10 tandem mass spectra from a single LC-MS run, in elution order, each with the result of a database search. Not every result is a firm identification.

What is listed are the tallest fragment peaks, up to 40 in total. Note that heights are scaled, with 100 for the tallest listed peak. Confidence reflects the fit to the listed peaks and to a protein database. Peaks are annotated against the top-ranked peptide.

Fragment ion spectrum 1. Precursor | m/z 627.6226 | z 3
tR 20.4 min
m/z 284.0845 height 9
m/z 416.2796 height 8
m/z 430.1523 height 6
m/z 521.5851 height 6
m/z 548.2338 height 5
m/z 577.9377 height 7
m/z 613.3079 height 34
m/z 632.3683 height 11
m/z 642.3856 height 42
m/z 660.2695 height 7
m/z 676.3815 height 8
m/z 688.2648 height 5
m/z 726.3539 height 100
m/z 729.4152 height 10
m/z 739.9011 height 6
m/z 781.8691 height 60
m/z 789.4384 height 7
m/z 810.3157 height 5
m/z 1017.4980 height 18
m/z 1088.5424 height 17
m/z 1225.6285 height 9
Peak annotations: 284.0845 is b3-H2O, 416.2796 is y4, 430.1523 is b4, 613.3079 is y11^2, 642.3856 is y6, 726.3539 is y13^2, 729.4152 is y7, 781.8691 is y14-NH3^2, 1017.4980 is y9, 1088.5424 is y10
Potential peptides:
1) DGEQPEHANC(pam)SPEGLVK: 40%

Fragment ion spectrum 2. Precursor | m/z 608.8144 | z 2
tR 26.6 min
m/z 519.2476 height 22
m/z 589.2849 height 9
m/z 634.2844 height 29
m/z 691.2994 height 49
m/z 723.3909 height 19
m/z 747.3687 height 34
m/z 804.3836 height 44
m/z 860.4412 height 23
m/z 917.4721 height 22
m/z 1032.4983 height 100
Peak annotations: 519.2476 is y5, 691.2994 is y6, 804.3836 is y7, 917.4721 is y8, 1032.4983 is y9
Potential peptides:
1) AIDLID(cam)EAGSR: 65%
2) AIDLIDE(cam)AGSR: 5%
Same sequence; the site is what is uncertain.

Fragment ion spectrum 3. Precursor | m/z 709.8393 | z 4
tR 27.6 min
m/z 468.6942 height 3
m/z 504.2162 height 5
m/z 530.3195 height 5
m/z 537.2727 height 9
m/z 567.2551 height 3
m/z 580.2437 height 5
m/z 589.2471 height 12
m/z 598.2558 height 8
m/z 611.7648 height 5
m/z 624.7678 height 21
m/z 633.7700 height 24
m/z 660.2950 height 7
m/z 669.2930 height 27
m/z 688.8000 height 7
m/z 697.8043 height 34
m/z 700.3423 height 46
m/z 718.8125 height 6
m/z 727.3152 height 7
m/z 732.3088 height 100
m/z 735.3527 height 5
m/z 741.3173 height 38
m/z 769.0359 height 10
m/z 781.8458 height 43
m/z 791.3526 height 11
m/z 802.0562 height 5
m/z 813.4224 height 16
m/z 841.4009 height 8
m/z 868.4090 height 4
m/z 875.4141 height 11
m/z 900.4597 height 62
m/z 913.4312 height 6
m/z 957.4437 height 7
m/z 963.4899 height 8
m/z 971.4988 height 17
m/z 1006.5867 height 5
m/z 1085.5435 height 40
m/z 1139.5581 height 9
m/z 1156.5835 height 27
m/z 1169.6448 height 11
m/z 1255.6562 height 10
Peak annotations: 468.6942 is b9^2, 504.2162 is b10^2, 537.2727 is y4, 589.2471 is b12-H2O^2, 598.2558 is b12^2, 624.7678 is b13-H2O^2, 633.7700 is b13^2, 660.2950 is b14-H2O^2, 669.2930 is b14^2, 688.8000 is b15-H2O^2, 697.8043 is b15^2, 700.3423 is y5, 732.3088 is b16-H2O^2, 741.3173 is b16^2, 781.8458 is b17-H2O^2, 813.4224 is y6, 900.4597 is y7, 971.4988 is y8, 1085.5435 is y9, 1139.5581 is y10-NH3, 1156.5835 is y10, 1255.6562 is y11
Potential peptides:
1) DTEGHGTHTASTAAGSVVANASLYQYAR as its M+1 isotope: 99%

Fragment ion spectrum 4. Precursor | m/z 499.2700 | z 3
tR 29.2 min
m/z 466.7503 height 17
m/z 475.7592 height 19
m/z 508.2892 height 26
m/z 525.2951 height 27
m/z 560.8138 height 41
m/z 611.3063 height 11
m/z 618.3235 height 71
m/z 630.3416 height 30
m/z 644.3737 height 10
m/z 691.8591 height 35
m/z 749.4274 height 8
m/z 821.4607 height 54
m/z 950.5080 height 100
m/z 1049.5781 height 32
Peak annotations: 466.7503 is y7-H2O^2, 475.7592 is y7^2, 508.2892 is y4, 525.2951 is y8^2, 560.8138 is y9^2, 618.3235 is y10^2, 691.8591 is y11^2, 821.4607 is y6, 950.5080 is y7, 1049.5781 is y8
Potential peptides:
1) LFDAVEK(cam)QYGIR: 70%

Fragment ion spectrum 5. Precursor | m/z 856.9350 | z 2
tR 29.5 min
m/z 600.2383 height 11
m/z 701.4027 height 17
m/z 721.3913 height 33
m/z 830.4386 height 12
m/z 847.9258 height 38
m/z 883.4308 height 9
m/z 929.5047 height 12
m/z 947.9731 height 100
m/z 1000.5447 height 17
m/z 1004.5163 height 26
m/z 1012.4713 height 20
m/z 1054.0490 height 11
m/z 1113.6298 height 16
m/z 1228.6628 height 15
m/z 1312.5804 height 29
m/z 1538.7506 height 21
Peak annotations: 600.2383 is b5, 701.4027 is y6, 721.3913 is y13^2, 830.4386 is y7, 847.9258 is prec-H2O^2, 883.4308 is b8, 929.5047 is y8, 1000.5447 is y9, 1012.4713 is b9, 1113.6298 is y10, 1228.6628 is y11, 1312.5804 is b12, 1538.7506 is b14
Potential peptides:
1) (fo)-NEGRDLAVEGNEIIR: 85%

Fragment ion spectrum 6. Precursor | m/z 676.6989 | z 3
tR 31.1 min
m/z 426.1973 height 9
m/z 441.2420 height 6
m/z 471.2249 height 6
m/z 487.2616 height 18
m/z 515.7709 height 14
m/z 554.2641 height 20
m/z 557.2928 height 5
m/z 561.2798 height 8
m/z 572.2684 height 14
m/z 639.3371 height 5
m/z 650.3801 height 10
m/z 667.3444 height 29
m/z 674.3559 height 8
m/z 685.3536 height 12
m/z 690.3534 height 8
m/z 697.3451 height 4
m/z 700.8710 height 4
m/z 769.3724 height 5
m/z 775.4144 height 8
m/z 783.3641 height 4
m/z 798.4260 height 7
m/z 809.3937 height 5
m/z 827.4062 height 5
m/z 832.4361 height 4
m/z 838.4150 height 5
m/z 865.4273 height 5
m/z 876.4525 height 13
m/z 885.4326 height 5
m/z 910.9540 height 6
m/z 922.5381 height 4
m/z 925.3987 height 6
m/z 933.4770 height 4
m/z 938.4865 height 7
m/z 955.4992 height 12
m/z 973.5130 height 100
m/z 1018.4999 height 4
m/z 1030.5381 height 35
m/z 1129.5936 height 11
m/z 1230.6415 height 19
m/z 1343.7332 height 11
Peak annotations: 471.2249 is b4, 487.2616 is y8^2, 554.2641 is b5-H2O, 561.2798 is y4, 572.2684 is b5, 667.3444 is b6-H2O, 674.3559 is y5, 685.3536 is b6, 775.4144 is y6, 798.4260 is b7, 876.4525 is y7, 938.4865 is b9-H2O, 955.4992 is y8-H2O, 973.5130 is y8, 1129.5936 is y10, 1230.6415 is y11, 1343.7332 is y12
Potential peptides:
1) (cam)-ALNDTIITGVPTTINYHK: 65%
2) ALND(cam)TIITGVPTTINYHK: 10%
Same sequence; the site is what is uncertain.

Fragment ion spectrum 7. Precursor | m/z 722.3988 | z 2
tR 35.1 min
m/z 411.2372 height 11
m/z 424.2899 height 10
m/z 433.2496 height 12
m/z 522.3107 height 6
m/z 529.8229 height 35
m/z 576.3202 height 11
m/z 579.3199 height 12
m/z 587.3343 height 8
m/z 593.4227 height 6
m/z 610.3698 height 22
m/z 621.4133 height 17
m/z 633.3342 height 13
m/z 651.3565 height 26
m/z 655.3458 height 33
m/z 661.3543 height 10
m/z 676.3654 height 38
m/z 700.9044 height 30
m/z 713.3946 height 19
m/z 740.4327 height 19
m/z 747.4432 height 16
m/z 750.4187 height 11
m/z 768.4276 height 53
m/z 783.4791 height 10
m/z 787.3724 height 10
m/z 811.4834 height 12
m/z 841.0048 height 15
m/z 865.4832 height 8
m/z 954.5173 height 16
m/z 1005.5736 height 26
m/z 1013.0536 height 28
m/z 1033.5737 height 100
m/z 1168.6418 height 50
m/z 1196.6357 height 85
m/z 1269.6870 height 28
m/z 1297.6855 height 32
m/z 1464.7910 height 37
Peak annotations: 433.2496 is b7^2, 529.8229 is y9^2, 579.3199 is y5, 587.3343 is y10^2, 655.3458 is b5, 676.3654 is y6, 713.3946 is prec-H2O^2, 740.4327 is a6, 750.4187 is b6-H2O, 768.4276 is b6, 865.4832 is b7, 1005.5736 is a9, 1033.5737 is b9, 1168.6418 is a10, 1196.6357 is b10, 1269.6870 is a11, 1297.6855 is b11
Potential peptides:
1) (fo)-LEDLRIPPAYTK: 85%

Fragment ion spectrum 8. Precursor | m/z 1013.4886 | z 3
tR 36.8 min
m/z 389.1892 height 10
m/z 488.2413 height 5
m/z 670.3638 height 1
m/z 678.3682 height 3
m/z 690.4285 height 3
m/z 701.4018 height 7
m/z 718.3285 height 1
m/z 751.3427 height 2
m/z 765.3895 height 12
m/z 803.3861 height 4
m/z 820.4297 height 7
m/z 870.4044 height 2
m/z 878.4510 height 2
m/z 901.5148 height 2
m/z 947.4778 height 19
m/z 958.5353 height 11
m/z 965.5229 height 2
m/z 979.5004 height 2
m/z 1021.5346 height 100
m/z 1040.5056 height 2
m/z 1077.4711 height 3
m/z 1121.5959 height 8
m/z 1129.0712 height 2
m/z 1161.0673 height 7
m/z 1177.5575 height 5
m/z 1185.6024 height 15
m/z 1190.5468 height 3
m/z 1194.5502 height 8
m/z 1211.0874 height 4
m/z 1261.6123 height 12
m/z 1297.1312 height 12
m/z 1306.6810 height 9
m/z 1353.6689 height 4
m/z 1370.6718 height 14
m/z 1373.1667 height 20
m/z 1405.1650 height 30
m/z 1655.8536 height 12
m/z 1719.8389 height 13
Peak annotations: 678.3682 is y6, 701.4018 is y7-CH4SO, 718.3285 is b7, 765.3895 is y7, 901.5148 is y9-CH4SO, 958.5353 is y10-CH4SO, 965.5229 is y9, 1121.5959 is y11-CH4SO, 1185.6024 is y11, 1211.0874 is y22^2, 1261.6123 is y23^2, 1297.1312 is y24^2, 1306.6810 is y13-CH4SO, 1353.6689 is y13-NH3, 1370.6718 is y13, 1373.1667 is y26-CH4SO^2, 1405.1650 is y26^2, 1655.8536 is y16-CH4SO, 1719.8389 is y16
Potential peptides:
1) N(deam)LSEATTDDELKTTFGQYGSISSAVVM(ox)R as its M+1 isotope: 80%
2) NLSEATTDDELKTTFGQYGSISSAVVM(ox)R as its M+2 isotope: 10%
Either deamidation, or the instrument picked a heavier isotope.

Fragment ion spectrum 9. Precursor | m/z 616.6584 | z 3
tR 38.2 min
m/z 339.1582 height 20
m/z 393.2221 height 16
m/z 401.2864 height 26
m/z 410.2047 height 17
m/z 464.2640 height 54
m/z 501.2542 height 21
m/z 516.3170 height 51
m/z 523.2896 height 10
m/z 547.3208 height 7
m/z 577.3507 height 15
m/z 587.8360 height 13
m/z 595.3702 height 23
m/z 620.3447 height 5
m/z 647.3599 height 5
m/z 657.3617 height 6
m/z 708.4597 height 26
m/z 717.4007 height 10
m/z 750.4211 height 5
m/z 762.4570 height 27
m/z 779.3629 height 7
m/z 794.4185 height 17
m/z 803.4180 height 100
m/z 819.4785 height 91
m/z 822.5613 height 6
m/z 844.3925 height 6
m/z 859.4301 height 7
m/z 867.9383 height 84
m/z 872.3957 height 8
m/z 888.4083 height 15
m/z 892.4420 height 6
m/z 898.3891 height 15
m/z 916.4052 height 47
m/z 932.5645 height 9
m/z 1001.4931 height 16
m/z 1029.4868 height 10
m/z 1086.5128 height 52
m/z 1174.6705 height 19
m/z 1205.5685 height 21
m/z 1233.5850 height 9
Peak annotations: 401.2864 is y3, 516.3170 is y4, 717.4007 is y12^2, 762.4570 is y6, 794.4185 is y14-H2O^2, 803.4180 is y14^2, 819.4785 is y7, 859.4301 is y15-NH3^2, 867.9383 is y15^2, 888.4083 is a8, 898.3891 is b8-H2O, 916.4052 is b8, 932.5645 is y8, 1001.4931 is a9, 1029.4868 is b9, 1086.5128 is b10, 1233.5850 is b11
Potential peptides:
1) LEGDRES(fo)TLGFVDLLR: 50%
2) LEGDREST(fo)LGFVDLLR: 35%
Same sequence; the site is what is uncertain.

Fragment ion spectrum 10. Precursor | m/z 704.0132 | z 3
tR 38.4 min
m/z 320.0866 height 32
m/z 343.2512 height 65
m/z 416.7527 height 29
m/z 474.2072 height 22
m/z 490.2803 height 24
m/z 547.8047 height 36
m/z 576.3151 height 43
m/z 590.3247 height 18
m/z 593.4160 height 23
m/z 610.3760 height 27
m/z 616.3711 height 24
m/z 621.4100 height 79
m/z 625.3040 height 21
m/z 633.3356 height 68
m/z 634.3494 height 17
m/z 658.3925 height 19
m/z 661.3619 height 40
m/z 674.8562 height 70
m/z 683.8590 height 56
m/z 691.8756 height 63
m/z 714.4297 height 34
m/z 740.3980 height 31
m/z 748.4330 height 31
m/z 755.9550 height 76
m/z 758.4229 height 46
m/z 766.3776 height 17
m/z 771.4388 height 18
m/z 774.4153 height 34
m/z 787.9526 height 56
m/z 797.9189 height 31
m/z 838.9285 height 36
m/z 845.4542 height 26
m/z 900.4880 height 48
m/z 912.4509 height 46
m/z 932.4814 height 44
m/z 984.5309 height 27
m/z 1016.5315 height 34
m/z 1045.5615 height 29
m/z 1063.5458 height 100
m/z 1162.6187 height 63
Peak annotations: 320.0866 is b3, 474.2072 is b9^2, 771.4388 is y6, 774.4153 is y13^2, 838.9285 is y14^2, 900.4880 is y7, 1063.5458 is y8, 1162.6187 is y9
Potential peptides:
1) M(ox)GDIEGAEKVYEEWLPVK as its M+1 isotope: 90%

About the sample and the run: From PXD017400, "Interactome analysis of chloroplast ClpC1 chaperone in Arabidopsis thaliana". Sample species: Arabidopsis thaliana. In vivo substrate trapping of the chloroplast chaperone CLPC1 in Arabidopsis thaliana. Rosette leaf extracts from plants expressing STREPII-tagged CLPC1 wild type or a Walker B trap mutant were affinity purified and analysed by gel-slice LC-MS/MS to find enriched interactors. Recorded for this sample: material: rosette leaf, StrepTactin affinity eluate. Peptides were generated by digestion with trypsin. Acquired on Q Exactive.